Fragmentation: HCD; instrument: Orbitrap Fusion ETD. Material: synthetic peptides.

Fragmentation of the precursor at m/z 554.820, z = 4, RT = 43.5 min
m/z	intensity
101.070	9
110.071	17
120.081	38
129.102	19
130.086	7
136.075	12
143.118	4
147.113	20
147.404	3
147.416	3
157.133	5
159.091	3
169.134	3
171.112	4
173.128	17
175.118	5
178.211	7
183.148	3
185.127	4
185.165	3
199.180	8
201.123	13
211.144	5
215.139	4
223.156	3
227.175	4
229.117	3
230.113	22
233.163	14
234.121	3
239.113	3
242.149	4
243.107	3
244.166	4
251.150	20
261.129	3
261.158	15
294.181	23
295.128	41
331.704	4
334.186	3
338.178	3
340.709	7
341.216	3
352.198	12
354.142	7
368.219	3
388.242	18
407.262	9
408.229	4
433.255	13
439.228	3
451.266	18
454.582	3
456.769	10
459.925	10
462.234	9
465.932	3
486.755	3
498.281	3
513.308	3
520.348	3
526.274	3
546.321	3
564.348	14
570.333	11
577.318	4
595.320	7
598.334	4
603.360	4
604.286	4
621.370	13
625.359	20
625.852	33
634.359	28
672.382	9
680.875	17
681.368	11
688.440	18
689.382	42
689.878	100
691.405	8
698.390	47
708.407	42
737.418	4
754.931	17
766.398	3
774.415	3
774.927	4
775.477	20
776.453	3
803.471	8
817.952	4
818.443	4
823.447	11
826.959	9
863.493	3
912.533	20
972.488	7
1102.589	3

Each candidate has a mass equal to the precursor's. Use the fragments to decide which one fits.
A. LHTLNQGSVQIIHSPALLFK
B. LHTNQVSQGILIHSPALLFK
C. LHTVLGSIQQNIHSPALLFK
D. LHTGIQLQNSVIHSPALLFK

C fits best.

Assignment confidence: 99%
Labelled peaks:
689.878: y(12)-NH3++
698.390: y(12)++
708.407: b(7)
689.382: y(12)-H2O++
120.081: immonium F
625.852: y(11)-NH3++
634.359: y(11)++
294.181: y(2)
251.150: b(2)
912.533: y(8)
625.359: y(11)-H2O++
775.477: y(7)
147.113: y(1)
129.102: y(1)-H2O
451.266: b(4)
688.440: y(6)
388.242: y(7)++
173.128: TV-CO internal
754.931: y(13)++
110.071: immonium H
261.158: LF internal
233.163: LF-CO internal
564.348: b(5)
433.255: b(4)-H2O
621.370: b(6)
201.123: TV internal
352.198: b(3)
570.333: y(10)++
456.769: y(8)++
407.262: y(3)
101.070: immonium Q
826.959: y(15)++
803.471: b(8)-H2O
199.180: LL-CO internal
130.086: y(1)-NH3
157.133: AL-CO internal
185.127: AL internal
242.149: IQ internal
818.443: y(15)-NH3++
143.118: LG-CO internal
603.360: b(6)-H2O
227.175: LL internal
817.952: y(15)-H2O++
171.112: LG internal
513.308: y(9)++
239.113: HT internal
520.348: y(4)
338.178: HTV internal
465.932: y(12)+++
223.156: a(2)
243.107: QN internal
334.186: b(3)-H2O